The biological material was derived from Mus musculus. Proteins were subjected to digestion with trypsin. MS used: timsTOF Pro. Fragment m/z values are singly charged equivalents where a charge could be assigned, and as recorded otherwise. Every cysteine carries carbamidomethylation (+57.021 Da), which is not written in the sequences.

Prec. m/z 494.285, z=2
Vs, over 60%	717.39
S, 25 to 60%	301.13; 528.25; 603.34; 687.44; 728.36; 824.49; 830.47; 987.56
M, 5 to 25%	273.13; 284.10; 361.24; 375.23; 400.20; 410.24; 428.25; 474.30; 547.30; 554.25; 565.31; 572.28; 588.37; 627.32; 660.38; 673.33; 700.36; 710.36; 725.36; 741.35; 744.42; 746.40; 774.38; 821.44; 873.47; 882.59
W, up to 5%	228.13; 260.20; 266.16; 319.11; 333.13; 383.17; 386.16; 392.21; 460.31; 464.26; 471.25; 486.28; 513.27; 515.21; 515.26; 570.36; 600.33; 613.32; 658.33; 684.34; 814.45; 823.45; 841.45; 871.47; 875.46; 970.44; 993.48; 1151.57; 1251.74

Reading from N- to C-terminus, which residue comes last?
Lysine, symbol K.

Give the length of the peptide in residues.
It has 8 residues.

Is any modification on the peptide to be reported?
Nope.

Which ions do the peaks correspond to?
m/z 260.20: y(2)
m/z 273.13: a(2)
m/z 301.13: b(2)
m/z 361.24: y(3)
m/z 400.20: b(3)
m/z 428.25: int. VQVT
m/z 460.31: y(4)
m/z 464.26: int. HVQV
m/z 528.25: b(4)
m/z 570.36: y(5)-H2O
m/z 588.37: y(5)
m/z 627.32: b(5)
m/z 687.44: y(6)
m/z 710.36: b(6)-H2O
m/z 728.36: b(6)
m/z 823.45: b(7)-H2O
m/z 824.49: y(7)
m/z 841.45: b(7)
m/z 987.56: prec

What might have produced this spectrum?
* YHVQVTIK (prob. 0.99)

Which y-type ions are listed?
y2, y3, y4, y5, y6 and y7.

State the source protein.
Translation initiation factor IF-3, mitochondrial (Mtif3, Q9CZD5), residues 184 to 191.

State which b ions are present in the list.
b2, b3, b4, b5, b6 and b7.

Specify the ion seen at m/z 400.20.
That's b(3) at m/z 400.20, in other words the first 3 residues (YHV), charge 1+.